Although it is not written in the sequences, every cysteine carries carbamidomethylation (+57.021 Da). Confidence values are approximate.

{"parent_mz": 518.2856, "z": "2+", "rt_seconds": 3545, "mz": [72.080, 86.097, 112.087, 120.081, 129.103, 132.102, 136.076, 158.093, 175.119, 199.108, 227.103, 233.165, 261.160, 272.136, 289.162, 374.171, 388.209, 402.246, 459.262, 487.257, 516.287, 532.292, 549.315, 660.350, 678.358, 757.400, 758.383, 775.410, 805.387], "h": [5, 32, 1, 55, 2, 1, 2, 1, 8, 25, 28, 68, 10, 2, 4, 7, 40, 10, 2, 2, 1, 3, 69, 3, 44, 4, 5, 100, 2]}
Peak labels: immonium L/I 86.097 | immonium R-NH3 112.087 | immonium F 120.081 | y_1-NH3 158.093 | y_1 175.119 | internal-PE-CO 199.108 | internal-PE 227.103 | a_2 233.165 | b_2 261.160 | y_2-NH3 272.136 | y_2 289.162 | internal-PEF 374.171 | y_6(2+) 388.209 | y_3 402.246 | a_4 459.262 | b_4 487.257 | y_4-NH3 532.292 | y_4 549.315 | y_5-H2O 660.350 | y_5 678.358 | y_6-H2O 757.400 | y_6-NH3 758.383 | y_6 775.410
Assignment: FLPEFLNR
Estimated confidence: very high, 99%
Calculated mass: 1034.5549 Da; Mass error: +1.7 ppm; Intensity explained: 98%; Backbone bonds with an ion: 6 of 7; Protein: Clp R domain-containing protein (SMACR_08097, A0A8S8ZQW4); Location: 781-788; Precursor neutral mass: 1034.557 Da

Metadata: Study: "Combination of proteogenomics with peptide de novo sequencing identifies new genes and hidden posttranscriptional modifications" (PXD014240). Sample: Sordaria macrospora. Mycelium ground in liquid nitrogen, buffer extraction, ethanol precipitation, trypsin or GluC digestion; fractionated peptides on Ultimate 3000 nanoLC with Q Exactive HF, or unfractionated on Orbitrap Fusion Lumos for label-free quantification and PRM; PEAKS searches. The sample: strain: R19027 (wild type); genotype: wild type; genome: PRJNA391581; material: mycelium; time: 7 days; medium: BMM liquid medium; method: trypsin digestion, pH 8. Protease used: trypsin.